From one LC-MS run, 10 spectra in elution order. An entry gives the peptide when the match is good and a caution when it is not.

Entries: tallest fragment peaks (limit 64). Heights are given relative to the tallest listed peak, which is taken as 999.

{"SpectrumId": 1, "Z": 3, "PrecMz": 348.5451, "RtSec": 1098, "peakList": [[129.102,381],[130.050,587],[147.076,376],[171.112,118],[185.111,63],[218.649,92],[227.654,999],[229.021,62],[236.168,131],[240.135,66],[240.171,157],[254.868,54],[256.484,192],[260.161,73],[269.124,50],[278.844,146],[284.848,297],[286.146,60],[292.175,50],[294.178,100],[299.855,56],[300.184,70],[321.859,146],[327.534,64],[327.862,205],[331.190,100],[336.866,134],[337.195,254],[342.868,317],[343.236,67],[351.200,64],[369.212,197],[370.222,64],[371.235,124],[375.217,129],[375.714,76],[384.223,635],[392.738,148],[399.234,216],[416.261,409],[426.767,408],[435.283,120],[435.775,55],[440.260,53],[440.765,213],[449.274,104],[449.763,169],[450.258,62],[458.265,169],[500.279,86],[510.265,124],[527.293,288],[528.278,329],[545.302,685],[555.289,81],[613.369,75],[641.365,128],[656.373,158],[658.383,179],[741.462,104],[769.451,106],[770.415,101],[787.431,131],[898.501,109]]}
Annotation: 147.08 [y1], 260.16 [y2], 416.26 [y3], 545.30 [y4], 658.38 [y5], 787.43 [y6], 458.27 [y7^2], 129.10 [b2^2], 392.74 [b6^2], 449.27 [b7^2], 130.05 [y1-NH3], 399.23 [y3-NH3], 527.29 [y4-H2O], 528.28 [y4-NH3], 641.37 [y5-NH3], 898.50 [y7-NH3], 240.17 [b2-NH3], 369.21 [b3-NH3], 185.11 [b3-NH3^2], 384.22 [b6-NH3^2], 440.77 [b7-NH3^2], 342.87 [precursor-NH3^3]
Shortlist:
* KKEIERLQ - fairly confident, 95%
Elemental formula: C45H82N14O14
Neutral mass: 1042.613 Da

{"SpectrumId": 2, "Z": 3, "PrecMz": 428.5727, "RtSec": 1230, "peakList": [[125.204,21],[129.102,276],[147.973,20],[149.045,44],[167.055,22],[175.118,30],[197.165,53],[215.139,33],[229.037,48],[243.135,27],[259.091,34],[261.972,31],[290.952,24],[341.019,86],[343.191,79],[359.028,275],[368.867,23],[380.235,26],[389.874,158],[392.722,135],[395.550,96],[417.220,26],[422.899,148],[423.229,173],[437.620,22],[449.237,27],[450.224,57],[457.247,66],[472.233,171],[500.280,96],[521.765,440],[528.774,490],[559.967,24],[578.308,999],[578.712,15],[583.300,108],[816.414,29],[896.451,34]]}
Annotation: 457.25 [y7^2], 521.77 [y8^2], 578.31 [y9^2], 500.28 [b4], 392.72 [b6^2], 896.45 [y7-NH3], 422.90 [precursor-NH3^3], 215.14 [LE-CO internal], 243.14 [LE internal], 259.09 [EE internal], 423.23 [precursor-NH3^3 13C]
Shortlist:
* KLEEQRPERV - confident, 99%
Elemental formula: C54H94N18O18
Neutral mass: 1282.696 Da

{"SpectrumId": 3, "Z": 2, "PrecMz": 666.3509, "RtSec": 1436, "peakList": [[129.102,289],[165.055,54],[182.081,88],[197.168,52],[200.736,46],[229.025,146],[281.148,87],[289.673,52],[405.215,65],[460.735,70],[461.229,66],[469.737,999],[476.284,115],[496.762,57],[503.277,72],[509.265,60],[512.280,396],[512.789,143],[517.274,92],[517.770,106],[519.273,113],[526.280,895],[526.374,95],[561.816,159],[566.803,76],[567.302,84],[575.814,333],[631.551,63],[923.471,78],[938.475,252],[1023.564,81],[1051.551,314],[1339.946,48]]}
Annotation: 182.08 [y1], 281.15 [y2], 405.22 [b8^2], 938.48 [b9], 469.74 [b9^2], 1051.55 [b10], 526.28 [b10^2], 575.81 [b11^2], 460.74 [b9-H2O^2], 461.23 [b9-NH3^2], 517.27 [b10-H2O^2], 517.77 [b10-NH3^2], 566.80 [b11-H2O^2], 567.30 [b11-NH3^2], 1023.56 [a10]
Shortlist:
* KAKTDHGAEIVY - fairly confident, 90%
Elemental formula: C59H94N16O19
Neutral mass: 1330.687 Da

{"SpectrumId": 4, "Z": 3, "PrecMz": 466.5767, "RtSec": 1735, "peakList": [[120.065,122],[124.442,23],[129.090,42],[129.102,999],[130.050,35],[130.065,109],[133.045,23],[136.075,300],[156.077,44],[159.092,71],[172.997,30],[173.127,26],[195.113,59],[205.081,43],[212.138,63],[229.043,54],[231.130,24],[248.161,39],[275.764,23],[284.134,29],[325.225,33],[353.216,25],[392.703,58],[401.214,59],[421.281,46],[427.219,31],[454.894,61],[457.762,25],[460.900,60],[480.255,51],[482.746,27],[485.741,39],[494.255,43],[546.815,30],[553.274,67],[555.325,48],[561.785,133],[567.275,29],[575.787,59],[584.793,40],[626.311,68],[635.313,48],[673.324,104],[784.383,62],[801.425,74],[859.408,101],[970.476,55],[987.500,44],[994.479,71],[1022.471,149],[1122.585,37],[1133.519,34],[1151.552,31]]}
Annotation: 120.07 [y1], 248.16 [y2], 635.31 [y11^2], 801.43 [b8], 401.21 [b8^2], 987.50 [b9], 494.26 [b9^2], 575.79 [b10^2], 994.48 [y8-H2O], 626.31 [y11-H2O^2], 392.70 [b8-NH3^2], 970.48 [b9-NH3], 485.74 [b9-NH3^2], 567.28 [b10-NH3^2], 460.90 [precursor-NH3^3], 136.08 [Imm-Y], 159.09 [Imm-W]
Shortlist:
* KGSLSRGDWYKT - fairly confident, 90%
Elemental formula: C62H96N18O19
Neutral mass: 1396.708 Da

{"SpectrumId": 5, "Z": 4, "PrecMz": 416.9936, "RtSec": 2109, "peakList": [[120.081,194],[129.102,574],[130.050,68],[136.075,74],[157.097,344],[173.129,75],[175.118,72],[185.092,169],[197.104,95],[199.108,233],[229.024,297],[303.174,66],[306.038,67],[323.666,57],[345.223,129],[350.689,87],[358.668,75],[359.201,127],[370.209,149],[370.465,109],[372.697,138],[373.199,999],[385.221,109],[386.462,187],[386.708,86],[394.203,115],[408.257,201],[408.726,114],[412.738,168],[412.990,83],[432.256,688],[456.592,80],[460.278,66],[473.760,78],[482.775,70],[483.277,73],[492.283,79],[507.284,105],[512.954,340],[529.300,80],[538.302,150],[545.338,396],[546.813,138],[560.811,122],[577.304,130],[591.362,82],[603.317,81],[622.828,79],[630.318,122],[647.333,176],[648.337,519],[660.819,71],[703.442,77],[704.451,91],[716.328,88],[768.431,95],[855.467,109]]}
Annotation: 175.12 [y1], 345.22 [y3], 432.26 [y4], 545.34 [y5], 385.22 [y7^2], 512.95 [y13^3], 492.28 [b8^2], 560.81 [b9^2], 120.08 [b2-H2O^2], 483.28 [b8-H2O^2], 412.74 [precursor-NH3^4], 412.99 [precursor-NH3^4 13C]
Shortlist:
* KQIRQLESHLSLGR - confident, 99%
Elemental formula: C71H125N25O21
Neutral mass: 1663.945 Da

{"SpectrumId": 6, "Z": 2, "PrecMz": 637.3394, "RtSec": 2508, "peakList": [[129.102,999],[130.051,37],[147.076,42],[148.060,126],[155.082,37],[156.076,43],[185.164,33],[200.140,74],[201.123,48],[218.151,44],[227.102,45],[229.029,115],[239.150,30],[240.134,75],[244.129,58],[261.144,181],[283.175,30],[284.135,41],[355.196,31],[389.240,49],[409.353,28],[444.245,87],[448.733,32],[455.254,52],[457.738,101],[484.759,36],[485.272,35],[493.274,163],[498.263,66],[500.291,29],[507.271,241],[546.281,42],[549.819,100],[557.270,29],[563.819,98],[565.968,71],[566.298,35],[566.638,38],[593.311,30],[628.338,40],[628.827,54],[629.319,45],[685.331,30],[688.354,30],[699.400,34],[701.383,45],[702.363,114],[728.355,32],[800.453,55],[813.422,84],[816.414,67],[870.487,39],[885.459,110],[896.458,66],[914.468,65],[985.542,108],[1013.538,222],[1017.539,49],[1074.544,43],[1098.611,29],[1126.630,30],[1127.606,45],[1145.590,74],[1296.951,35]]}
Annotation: 148.06 [y1], 261.14 [y2], 1074.54 [y9], 1145.59 [y10], 200.14 [b2], 813.42 [b7], 914.47 [b8], 457.74 [b8^2], 1013.54 [b9], 507.27 [b9^2], 1126.63 [b10], 563.82 [b10^2], 130.05 [y1-H2O], 896.46 [b8-H2O], 448.73 [b8-H2O^2], 498.26 [b9-H2O^2], 985.54 [a9], 628.34 [precursor-H2O^2], 628.83 [precursor-NH3^2]
Shortlist:
* KANDRLDTVLE - confident, 99%
Elemental formula: C53H92N16O20
Neutral mass: 1272.664 Da

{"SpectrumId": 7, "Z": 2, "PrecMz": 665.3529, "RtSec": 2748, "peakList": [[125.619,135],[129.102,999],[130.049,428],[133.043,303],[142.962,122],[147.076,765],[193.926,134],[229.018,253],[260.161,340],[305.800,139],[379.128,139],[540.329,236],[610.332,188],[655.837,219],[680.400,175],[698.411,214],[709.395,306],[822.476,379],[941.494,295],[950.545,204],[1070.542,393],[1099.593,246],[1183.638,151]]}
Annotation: 147.08 [y1], 260.16 [y2], 698.41 [b6], 941.49 [b8], 1070.54 [b9], 1183.64 [b10], 130.05 [y1-NH3], 680.40 [b6-H2O]
Shortlist:
* KQVQTLQDELQ - fairly confident, 90%
Elemental formula: C56H96N16O21
Neutral mass: 1328.691 Da

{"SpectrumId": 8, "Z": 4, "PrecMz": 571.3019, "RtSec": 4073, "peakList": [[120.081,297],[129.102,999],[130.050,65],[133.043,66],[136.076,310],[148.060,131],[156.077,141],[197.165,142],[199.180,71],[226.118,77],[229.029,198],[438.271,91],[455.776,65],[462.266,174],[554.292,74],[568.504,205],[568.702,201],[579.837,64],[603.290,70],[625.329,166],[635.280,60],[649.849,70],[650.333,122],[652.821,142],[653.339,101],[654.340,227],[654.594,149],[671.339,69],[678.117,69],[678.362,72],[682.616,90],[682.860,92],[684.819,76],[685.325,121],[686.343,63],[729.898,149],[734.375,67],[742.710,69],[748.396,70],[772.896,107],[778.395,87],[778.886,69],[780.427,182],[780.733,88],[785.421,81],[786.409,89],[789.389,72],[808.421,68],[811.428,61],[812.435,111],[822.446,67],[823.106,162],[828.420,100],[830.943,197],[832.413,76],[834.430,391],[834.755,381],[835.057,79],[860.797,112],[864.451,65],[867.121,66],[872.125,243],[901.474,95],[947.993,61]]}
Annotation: 462.27 [y4], 625.33 [y5], 822.45 [b7], 772.90 [b13^2], 834.43 [y7-H2O], 136.08 [Imm-Y]
Shortlist:
* KWSVHIAM[Oxidation]HPQVNIYSVTR - tentative, 55%
Neutral mass: 2281.178 Da

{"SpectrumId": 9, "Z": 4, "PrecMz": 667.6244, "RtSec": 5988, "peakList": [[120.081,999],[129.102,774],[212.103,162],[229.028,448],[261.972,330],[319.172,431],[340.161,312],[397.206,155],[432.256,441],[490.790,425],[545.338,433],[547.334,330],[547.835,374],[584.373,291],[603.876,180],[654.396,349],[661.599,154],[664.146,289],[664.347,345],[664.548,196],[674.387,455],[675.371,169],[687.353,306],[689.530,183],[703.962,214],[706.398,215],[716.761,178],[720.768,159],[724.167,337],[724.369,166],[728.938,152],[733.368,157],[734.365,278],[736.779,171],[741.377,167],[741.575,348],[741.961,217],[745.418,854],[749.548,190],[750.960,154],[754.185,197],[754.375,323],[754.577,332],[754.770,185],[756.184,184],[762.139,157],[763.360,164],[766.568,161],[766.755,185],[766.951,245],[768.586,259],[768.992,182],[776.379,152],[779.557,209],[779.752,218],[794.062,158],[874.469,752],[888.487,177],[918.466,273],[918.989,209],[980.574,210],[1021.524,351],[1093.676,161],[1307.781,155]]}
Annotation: 319.17 [y3], 432.26 [y4], 545.34 [y5], 674.39 [y6], 745.42 [y7], 874.47 [y8], 1021.52 [y9], 584.37 [b5], 980.57 [b9], 490.79 [b9^2], 1093.68 [b10], 547.33 [b10^2], 603.88 [b11^2], 1307.78 [b12], 654.40 [b12^2], 340.16 [PNQ internal], 397.21 [PLAD internal], 120.08 [Imm-F], 547.84 [b10^2 13C]
Shortlist:
* KEKVVPLADIITPNQFEAELLSGR - confident, 99%
Elemental formula: C120H199N31O37
Neutral mass: 2666.468 Da

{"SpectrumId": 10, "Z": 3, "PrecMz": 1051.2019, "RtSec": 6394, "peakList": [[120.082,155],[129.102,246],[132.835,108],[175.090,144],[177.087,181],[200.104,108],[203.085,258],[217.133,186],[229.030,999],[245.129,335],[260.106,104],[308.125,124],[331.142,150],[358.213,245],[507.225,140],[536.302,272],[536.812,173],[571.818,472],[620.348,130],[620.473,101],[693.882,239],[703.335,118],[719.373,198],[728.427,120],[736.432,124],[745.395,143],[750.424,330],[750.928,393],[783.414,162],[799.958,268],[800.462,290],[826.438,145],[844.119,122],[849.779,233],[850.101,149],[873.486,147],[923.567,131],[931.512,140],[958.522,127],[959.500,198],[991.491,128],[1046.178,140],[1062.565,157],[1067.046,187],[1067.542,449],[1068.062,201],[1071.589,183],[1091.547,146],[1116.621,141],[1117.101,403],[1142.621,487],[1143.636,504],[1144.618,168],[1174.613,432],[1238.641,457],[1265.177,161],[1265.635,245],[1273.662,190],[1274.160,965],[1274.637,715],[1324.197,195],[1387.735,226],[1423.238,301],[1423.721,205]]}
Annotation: 177.09 [y2], 308.13 [y3], 507.23 [y6], 958.52 [b9], 1071.59 [b10], 536.30 [b10^2], 1142.62 [b11], 571.82 [b11^2], 620.35 [b12^2], 693.88 [b13^2], 750.42 [b14^2], 799.96 [b15^2], 873.49 [b16^2], 1067.05 [b20^2], 1273.66 [b24^2], 200.10 [AGA internal], 260.11 [GAM internal], 331.14 [AGAM internal], 358.21 [PFI internal], 719.37 [PFIVFD internal], 120.08 [Imm-F], 750.93 [b14^2 13C], 800.46 [b15^2 13C], 1067.54 [b20^2 13C]
Shortlist:
* KRVSMELGGLAPFIVFDSANVDQAVAGAMAS - fairly confident, 90%
Elemental formula: C138H223N37O43S2
Neutral mass: 3150.584 Da

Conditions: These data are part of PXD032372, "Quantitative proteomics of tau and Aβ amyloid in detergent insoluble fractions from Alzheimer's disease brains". The sample analysed here came from Homo sapiens. Sample details: material: frontal cortex; clinical group: Alzheimer's disease. The proteins were cleaved with Lys-N. These are HCD spectra acquired on Orbitrap Eclipse.